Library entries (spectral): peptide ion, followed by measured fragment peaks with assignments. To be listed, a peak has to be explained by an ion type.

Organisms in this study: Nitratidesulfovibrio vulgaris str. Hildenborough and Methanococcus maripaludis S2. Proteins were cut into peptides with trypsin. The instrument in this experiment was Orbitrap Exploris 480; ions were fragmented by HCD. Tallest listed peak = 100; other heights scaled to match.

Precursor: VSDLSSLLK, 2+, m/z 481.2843
129.103:77% y(1)-H2O+
147.113:10% y(1)+
159.114:29% a(2)+
183.114:7% int LS-H2O
187.108:22% b(2)+
201.125:7% int LS
260.199:10% y(2)+
284.126:7% b(3)-H2O+
302.137:8% b(3)+
460.316:6% y(4)+
547.347:25% y(5)+
660.436:22% y(6)+
775.459:62% y(7)+
844.480:10% y(8)-H2O+
862.491:100% y(8)+
Probability correct: 0.99

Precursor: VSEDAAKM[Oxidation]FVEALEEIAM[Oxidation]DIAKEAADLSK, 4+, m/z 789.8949
102.056:28% imm. E
120.081:66% imm. F
129.103:68% y(1)-H2O+
159.114:23% a(2)+
185.130:25% int AL
187.109:32% b(2)+
234.146:29% y(2)+
259.094:27% int EE
347.231:29% y(3)+
443.218:23% int EALE
604.330:30% y(6)+
612.282:56% b(11)++
647.808:32% b(12)++
648.305:35% b(12)++ 13C
654.331:32% y(12)++
689.852:66% y(13)++
690.350:67% y(13)++ 13C
733.376:23% y(7)+
746.394:70% y(14)++
802.408:27% y(15)-NH3++
810.913:75% y(15)++
848.395:28% b(8)+
861.467:25% y(8)+
866.420:26% y(16)-H2O++
875.439:100% y(16)++
931.991:50% y(17)++
932.490:70% y(9)+
967.493:63% y(18)++
995.442:50% b(9)+
1032.017:39% y(19)++
1032.520:61% y(19)++ 13C
Probability correct: 0.99